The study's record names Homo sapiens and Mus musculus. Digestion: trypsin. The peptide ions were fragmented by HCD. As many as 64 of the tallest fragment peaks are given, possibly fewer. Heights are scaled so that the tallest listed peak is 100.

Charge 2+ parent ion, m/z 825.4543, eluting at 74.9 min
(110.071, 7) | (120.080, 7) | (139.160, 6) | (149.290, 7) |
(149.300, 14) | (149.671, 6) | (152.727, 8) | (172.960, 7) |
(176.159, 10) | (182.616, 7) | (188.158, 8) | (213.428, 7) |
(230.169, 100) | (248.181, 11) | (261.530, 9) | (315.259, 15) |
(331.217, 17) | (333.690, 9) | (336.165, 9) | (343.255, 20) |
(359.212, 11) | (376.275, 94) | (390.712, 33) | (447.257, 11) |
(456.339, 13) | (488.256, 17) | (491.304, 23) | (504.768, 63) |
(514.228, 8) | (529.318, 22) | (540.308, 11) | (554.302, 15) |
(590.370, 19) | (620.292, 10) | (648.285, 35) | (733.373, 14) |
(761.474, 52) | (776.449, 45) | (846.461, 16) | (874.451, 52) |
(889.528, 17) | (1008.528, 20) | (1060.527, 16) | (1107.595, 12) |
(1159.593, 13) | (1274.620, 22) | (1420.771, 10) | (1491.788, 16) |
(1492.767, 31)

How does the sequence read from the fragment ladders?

Given a precursor m/z of 825.4543 and a charge of 2+, the neutral mass equals 1648.894 Da.

The y series is read from the C-terminus and starts from water plus a proton (19.018):
y1 376.275: +357.257 = K(+229.16)
y2 491.304: +115.029 = D
y3 590.370: +99.066 = V
y4 776.449: +186.079 = W
y5 889.528: +113.079 = L/I
Going from the last y ion to the whole peptide (MH+): 760.37 = an open gap

b series | from N-terminus | start H+ (1.007):
b1 359.212: +358.205 = E with the terminal +229.16
b2 488.256: +129.044 = E
b3 648.285: +160.029 = C(+57.02)
b5 874.451: +226.166 = a gap consistent with L/I + L/I
b6 1060.527: +186.076 = W
b7 1159.593: +99.066 = V
b8 1274.620: +115.027 = D
From the last b ion to the whole peptide (MH+, less water): 357.27 = K(+229.16)

b 648.285 plus y 889.528 differs from the neutral mass plus two protons by 113.10 = L/I

The match is the peptide (tmt)-EEC(cam)LLWVDK(tmt). Its calculated mass is 1648.890 Da. Caveat: nothing in these steps tells L from I.

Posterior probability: 99%
Peak annotations:
230.169,tag ion
376.275,y1
874.451,b5
776.449,y4
648.285,b3
491.304,y2
1274.620,b8
590.370,y3
488.256,b2
331.217,a1
889.528,y5
1060.527,b6
846.461,a5
1159.593,b7
359.212,b1
620.292,a3